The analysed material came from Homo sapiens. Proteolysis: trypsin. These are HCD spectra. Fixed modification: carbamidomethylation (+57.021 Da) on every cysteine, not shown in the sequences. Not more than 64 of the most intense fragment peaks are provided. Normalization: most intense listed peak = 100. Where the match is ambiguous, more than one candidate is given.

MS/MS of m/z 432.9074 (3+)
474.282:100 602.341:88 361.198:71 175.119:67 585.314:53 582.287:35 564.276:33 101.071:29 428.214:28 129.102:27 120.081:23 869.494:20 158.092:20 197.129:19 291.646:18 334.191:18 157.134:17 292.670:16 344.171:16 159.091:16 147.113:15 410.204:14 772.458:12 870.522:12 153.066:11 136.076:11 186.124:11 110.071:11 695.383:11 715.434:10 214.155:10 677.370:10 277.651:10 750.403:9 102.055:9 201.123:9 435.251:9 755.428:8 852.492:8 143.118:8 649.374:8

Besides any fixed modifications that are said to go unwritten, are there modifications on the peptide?
Yes, record acetylation on the N-terminus.

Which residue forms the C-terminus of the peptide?
R (arginine).

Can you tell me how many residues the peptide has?
The peptide is 11 residues long.

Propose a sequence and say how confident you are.
[Acetyl]-AGKEPGLQIWR
Chance of being right: 99%
Other possibilities: nothing close

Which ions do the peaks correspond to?
474.28 -> y3, 602.34 -> y4, 361.20 -> y2, 175.12 -> y1, 585.31 -> y4-NH3, 582.29 -> b6, 564.28 -> b6-H2O, 101.07 -> immonium Q, 428.21 -> b4, 869.49 -> y7, 158.09 -> y1-NH3, 291.65 -> b6(2+), 344.17 -> y2-NH3, 159.09 -> immonium W, 410.20 -> b4-H2O, 153.07 -> b2-H2O, 186.12 -> GK internal, 695.38 -> PGLQIW internal, 715.43 -> y5, 677.37 -> b7-H2O, 102.06 -> immonium E, 435.25 -> y7(2+), 755.43 -> y6-NH3

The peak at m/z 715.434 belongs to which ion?
The ion observed at m/z 715.434 is y5. It represents the last 5 residues (LQIWR), charge 1+.

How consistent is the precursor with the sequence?
The theoretical value, m/z 432.9068, yields a relative error of +1.3 ppm.

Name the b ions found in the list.
b4 and b6.

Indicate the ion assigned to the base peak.
m/z 474.282 corresponds to y3, i.e. the last 3 residues (IWR), charge 1+.